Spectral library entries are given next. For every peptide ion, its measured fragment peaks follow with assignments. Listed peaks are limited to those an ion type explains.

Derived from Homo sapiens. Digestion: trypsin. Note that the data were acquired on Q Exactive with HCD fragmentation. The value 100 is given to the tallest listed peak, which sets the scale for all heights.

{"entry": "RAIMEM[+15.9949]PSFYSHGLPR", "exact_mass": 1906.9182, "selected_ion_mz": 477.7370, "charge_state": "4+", "peakList": [[136.075, 16.7, "Y immonium"], [157.097, 12.3, "int. PS-CO"], [167.082, 11.1, "int. PS-H2O"], [175.119, 14.3, "y1"], [185.092, 13.0, "int. PS"], [255.144, 5.1, "y2-NH3"], [259.074, 8.7, "int. EM[+15.9949]-H2O"], [272.171, 22.2, "y2"], [277.085, 19.1, "int. EM[+15.9949]"], [290.171, 12.5, "y5^2"], [313.234, 14.6, "a3"], [314.150, 9.6, "int. PSF-H2O"], [332.161, 7.3, "int. PSF"], [333.687, 8.6, "y6^2"], [341.229, 46.3, "b3"], [385.255, 5.7, "y3"], [387.533, 18.5, "y10^3"], [390.114, 6.8, "int. MEM[+15.9949]-H2O"], [408.124, 7.6, "int. MEM[+15.9949]"], [415.217, 12.2, "y7^2"], [442.277, 45.3, "y4"], [444.275, 18.3, "a4"], [461.737, 64.5, "p-CH4SO^4"], [461.987, 46.6, "p-CH4SO^4 13C"], [472.270, 75.2, "b4"], [488.753, 19.4, "y8^2"], [523.262, 7.3, "y9-H2O^2"], [532.270, 34.6, "y9^2"], [571.787, 8.1, "y10-H2O^2"], [573.318, 13.6, "a5"], [579.335, 20.8, "y5"], [580.794, 93.5, "y10^2"], [601.312, 100.0, "b5"], [666.366, 35.3, "y6"], [684.347, 4.9, "b6-CH4SO"], [748.346, 14.6, "b6"], [829.429, 34.3, "y7"], [976.498, 16.4, "y8"], [1063.531, 17.5, "y9"]]}
Match probability: 0.99